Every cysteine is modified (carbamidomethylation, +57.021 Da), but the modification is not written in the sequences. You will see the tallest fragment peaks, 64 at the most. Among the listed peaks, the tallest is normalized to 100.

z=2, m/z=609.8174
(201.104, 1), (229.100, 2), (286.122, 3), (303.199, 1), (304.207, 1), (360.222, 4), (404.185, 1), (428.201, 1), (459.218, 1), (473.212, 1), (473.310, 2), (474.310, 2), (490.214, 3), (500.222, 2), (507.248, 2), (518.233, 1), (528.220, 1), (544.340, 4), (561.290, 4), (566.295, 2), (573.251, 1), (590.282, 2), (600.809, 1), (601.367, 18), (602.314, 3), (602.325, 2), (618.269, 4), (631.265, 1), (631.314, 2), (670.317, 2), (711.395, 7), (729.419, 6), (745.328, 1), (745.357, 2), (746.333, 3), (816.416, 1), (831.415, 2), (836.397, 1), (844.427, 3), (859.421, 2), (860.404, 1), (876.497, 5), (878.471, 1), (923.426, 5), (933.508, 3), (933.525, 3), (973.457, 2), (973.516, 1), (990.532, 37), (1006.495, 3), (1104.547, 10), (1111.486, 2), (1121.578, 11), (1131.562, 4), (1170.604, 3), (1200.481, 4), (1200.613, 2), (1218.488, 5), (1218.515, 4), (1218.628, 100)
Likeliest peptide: PMGGFQGALGGVK (confidence 99%)
Mods: none
Chemical formula: C54H87N15O15S
Theoretical neutral mass: 1217.6227 Da
Explained intensity: 74%
Cleavages seen: 11 of 12
Protein: Acetyl-CoA acetyltransferase (CCNA_00938, A0A0H3C4Z7)
Observed mass: 1217.620 Da
Cleavage: one end was not made by the enzyme
Peak assignments: a2 (201.104), b2 (229.100), b3 (286.122), y3 (303.199), y4 (360.222), y5 (473.310), b5 (490.214), y6 (544.340), y12++ (561.290), parent-H2O++ (600.809), y7 (601.367), b6 (618.269), y8 (729.419), b8 (746.333), a9 (831.415), b9 (859.421), y9 (876.497), y10 (933.508), b11 (973.457), y11-NH3 (973.516), y11 (990.532), y12-NH3 (1104.547), y12 (1121.578), parent (1218.628)

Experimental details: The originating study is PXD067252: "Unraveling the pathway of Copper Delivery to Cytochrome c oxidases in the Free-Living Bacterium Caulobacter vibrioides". This one is from Caulobacter vibrioides NA1000. Sample details: strain: NA1000; material: whole cells. Protein cleavage by trypsin. The instrument used was timsTOF Pro.